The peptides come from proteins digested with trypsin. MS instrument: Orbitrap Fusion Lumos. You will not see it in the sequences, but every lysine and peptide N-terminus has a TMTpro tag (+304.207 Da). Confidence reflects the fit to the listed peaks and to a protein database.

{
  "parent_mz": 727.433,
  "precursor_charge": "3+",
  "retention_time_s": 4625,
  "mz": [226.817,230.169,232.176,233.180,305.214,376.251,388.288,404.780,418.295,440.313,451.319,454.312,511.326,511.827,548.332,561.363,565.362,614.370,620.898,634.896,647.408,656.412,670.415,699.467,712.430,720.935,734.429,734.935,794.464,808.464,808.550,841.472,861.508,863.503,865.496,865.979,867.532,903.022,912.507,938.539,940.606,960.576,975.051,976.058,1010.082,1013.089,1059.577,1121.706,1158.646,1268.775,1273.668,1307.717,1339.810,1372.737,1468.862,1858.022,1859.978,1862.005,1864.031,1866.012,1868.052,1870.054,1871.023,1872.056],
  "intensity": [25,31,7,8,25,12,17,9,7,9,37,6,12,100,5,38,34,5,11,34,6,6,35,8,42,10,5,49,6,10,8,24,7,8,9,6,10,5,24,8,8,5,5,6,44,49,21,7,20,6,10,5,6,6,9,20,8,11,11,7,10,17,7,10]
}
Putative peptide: AKVDVFAEFNK
P(correct): 99%
PTMs: only the fixed ones
Molecular formula: C83[13C]21H165N17[15N]6O26
Matched intensity: 58%
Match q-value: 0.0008
Measured neutral mass: 2179.277 Da
Termini: one end was not made by the enzyme
Stretches of unproven order: none
Fragment matches: 511.83 (b4(2+)) | 734.94 (b8(2+)) | 712.43 (y3) | 561.36 (b5(2+)) | 451.32 (y1) | 670.42 (b7(2+)) | 565.36 (y2) | 634.90 (b6(2+)) | 305.21 (intact tag) | 841.47 (y4) | 912.51 (y5) | 1059.58 (y6) | 1158.65 (y7) | 376.25 (b1) | 808.46 (b9(2+)) | 1273.67 (y8) | 1468.86 (b8) | 865.50 (b10(2+)) | 404.78 (b2(2+)) | 808.55 (b2) | 1121.71 (b5) | 1268.78 (b6) | 1339.81 (b7) | 454.31 (b3(2+)) | 647.41 (internal KVD) | 1372.74 (y9) | 548.33 (y2-NH3) | 903.02 (y10(2+))